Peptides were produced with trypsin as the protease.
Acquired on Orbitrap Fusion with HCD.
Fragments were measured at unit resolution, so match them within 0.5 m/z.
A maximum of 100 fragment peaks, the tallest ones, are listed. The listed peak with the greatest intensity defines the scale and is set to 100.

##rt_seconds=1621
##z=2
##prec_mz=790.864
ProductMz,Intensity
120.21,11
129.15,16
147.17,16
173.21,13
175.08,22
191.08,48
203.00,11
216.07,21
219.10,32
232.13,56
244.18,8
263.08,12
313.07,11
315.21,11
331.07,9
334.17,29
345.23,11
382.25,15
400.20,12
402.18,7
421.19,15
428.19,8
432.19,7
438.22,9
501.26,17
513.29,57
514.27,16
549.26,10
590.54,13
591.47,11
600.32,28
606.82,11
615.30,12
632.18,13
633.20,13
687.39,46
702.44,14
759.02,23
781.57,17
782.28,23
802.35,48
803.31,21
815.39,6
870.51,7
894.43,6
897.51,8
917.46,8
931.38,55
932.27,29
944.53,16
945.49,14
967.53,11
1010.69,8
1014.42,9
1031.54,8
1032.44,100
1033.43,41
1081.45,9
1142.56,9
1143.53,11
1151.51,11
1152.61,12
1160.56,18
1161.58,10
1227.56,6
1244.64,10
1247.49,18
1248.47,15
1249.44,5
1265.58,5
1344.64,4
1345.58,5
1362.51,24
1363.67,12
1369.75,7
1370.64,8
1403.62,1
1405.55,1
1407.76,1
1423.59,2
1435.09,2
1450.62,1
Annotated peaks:
mz,ion
175.08,y1
232.13,y2
345.23,y3
513.29,y5
600.32,y6
687.39,y7
802.35,y8
402.18,y8(2+)
931.38,y9
1032.44,y10
1160.56,y11
1247.49,y12
1362.51,y13
219.10,b2
334.17,b3
421.19,b4
549.26,b5
894.43,b8
1014.42,y10-H2O
1142.56,y11-H2O
1143.53,y11-NH3
1344.64,y13-H2O
1345.58,y13-NH3
632.18,b6-H2O
191.08,a2
514.27,y5+i
803.31,y8+i
932.27,y9+i
1033.43,y10+i
1161.58,y11+i
1248.47,y12+i
1363.67,y13+i
Candidate peptides: {"AFDSQTEDSSPAIGR": 0.99}
Mods: none; Intensity explained: 62%; Cleavages seen: 12 of 14; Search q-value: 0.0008; Observed mass: 1579.713 Da; Order not fixed by the main ion series: A1-F2, P11-A12